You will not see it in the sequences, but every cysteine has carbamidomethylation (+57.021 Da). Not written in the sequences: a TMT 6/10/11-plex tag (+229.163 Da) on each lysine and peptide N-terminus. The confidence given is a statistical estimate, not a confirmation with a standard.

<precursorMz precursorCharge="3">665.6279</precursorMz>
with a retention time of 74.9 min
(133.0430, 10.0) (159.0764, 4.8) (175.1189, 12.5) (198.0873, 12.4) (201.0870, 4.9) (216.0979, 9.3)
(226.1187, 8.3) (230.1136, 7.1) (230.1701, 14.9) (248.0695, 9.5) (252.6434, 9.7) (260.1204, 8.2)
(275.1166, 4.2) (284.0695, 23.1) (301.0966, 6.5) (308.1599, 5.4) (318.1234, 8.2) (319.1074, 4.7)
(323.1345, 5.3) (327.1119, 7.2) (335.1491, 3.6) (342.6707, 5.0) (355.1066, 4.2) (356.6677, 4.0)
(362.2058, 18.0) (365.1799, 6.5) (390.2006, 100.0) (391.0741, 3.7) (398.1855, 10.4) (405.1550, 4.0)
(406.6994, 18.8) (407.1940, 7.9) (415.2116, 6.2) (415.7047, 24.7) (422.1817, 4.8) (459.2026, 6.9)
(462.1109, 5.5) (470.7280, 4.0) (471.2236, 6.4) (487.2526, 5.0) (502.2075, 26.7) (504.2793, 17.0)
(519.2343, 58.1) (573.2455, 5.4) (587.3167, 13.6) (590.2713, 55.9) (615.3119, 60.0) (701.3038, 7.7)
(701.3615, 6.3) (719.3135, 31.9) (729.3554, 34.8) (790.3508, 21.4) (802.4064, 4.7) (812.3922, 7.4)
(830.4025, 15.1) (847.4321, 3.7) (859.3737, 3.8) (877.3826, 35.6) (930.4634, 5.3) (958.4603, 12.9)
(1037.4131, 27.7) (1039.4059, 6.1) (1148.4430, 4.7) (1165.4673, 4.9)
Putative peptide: CPQNTQCSAEAPSCR, very high, 99%
PTMs: only the fixed ones
Chemical formula: C74[13C]4H128N25[15N]O29S3
Monoisotopic mass: 1993.8607 Da
Backbone bonds with an ion: 14 of 14
Species: Homo sapiens
Observed mass: 1993.862 Da
Residues the ladder does not order: none
Fragment annotation: y1 175.1189; y2 335.1491; y3 422.1817; y4 519.2343; y4^2 260.1204; y5 590.2713; y6 719.3135; y7 790.3508; y8 877.3826; y9 1037.4131; y10 1165.4673; b1 390.2006; b2 487.2526; b3 615.3119; b4 729.3554; b5 830.4025; b6 958.4603; y2-17 318.1234; y3-17 405.1550; y4-17 502.2075; y5-17 573.2455; y6-18 701.3038; y8-18 859.3737; y10-17 1148.4430; b5-18 812.3922; a1 362.2058; a3 587.3167; a4 701.3615; a5 802.4064; a6 930.4634; internal SA 159.0764; internal NT-18 198.0873; internal AE 201.0870; internal NT 216.0979; internal PQ 226.1187; internal TQ 230.1136; internal CS 248.0695; internal CSA-18 301.0966; internal CSA 319.1074; immonium C(cam) 133.0430; intact tag 230.1701

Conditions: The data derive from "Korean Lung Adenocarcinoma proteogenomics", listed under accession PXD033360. Source organism: Homo sapiens. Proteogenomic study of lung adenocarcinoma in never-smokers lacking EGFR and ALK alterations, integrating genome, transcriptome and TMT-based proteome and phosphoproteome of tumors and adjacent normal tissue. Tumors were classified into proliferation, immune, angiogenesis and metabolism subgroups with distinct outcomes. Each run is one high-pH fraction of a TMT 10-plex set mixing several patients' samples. The sample: material: lung tissue; clinical group: never-smoker lung adenocarcinoma without EGFR or ALK alteration; extract: tryptic peptides, high-pH reversed-phase fraction, global proteome; fraction: 10. Digestion protease: trypsin. Fragmentation by HCD; spectra measured on Q Exactive.